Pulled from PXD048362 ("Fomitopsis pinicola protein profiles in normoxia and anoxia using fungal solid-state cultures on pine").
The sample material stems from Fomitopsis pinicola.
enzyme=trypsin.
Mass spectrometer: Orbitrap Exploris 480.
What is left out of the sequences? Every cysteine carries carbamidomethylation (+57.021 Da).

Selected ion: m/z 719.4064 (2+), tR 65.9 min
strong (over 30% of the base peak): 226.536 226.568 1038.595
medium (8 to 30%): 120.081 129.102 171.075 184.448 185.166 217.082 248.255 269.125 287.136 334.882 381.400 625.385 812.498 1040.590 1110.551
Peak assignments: b3-H2O = 269.125; b3 = 287.136; y8 = 812.498; y10 = 1038.595
Candidate: ASQLPEPIILGGSR
Match probability: 60%
Lower-ranked matches: none found
Observed mass: 1436.798 Da